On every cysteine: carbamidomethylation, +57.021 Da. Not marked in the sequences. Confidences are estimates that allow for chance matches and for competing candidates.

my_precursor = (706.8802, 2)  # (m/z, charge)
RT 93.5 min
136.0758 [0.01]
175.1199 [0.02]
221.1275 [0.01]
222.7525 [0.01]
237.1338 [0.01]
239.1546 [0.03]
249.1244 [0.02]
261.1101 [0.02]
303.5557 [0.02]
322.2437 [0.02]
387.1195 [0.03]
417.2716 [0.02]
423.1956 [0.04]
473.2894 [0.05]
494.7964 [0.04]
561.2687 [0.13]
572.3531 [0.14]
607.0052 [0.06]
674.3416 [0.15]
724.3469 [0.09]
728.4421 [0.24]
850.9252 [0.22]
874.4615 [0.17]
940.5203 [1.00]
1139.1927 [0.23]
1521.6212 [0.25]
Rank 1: (pyro)-QLFTPDGVVGALGR
Estimated confidence: very likely, 90%
Precursor mass error: -0.1 ppm
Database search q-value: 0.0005
Protein's organism: Chlamydomonas reinhardtii
Residues the ladder does not order: Q1-T4, P5-D6, G7-V8, G10-G13
Fragment matches:
175.1199	y1
221.1275	internal FT-CO
249.1244	internal FT
473.2894	y5
572.3531	y6
728.4421	y8
940.5203	y10

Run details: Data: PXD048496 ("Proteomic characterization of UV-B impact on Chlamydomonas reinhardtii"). The analysed material came from Chlamydomonas reinhardtii. Recorded for this sample: material: cells, membrane-enriched pellet; treatment: UV-B; time: 16 h; medium: High Salt Medium. Proteolysis was carried out with trypsin. Acquisition instrument: Q Exactive HF.